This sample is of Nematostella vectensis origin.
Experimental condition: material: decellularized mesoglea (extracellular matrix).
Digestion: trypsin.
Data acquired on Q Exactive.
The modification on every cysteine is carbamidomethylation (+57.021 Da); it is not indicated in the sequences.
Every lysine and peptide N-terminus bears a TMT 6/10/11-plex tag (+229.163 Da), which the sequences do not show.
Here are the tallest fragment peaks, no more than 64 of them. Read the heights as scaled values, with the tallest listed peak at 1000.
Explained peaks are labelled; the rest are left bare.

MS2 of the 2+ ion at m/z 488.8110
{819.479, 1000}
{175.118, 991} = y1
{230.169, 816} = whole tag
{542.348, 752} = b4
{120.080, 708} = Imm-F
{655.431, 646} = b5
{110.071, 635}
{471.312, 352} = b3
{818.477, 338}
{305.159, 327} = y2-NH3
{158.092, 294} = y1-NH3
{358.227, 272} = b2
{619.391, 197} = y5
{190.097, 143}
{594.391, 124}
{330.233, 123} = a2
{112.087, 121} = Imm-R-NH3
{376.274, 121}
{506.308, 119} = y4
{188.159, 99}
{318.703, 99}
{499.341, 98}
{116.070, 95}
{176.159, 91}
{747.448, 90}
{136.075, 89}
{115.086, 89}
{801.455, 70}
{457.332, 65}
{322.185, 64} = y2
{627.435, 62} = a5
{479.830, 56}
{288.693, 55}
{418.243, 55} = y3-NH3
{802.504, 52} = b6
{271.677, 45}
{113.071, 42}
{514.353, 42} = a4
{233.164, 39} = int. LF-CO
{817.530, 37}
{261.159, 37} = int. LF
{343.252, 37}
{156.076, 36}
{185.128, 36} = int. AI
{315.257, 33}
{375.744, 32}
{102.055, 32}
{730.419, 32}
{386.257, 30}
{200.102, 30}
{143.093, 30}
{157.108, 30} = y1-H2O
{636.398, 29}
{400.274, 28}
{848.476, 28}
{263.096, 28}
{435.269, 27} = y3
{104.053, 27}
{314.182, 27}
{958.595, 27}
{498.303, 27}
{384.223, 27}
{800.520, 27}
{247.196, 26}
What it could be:
* GAIALFR (95%)
PTMs: only the fixed ones
Theoretical neutral mass: 975.6068 Da
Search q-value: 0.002
Protein: Uncharacterized protein (NEMVEDRAFT_v1g122725, A7SLI3)
Organism: Nematostella vectensis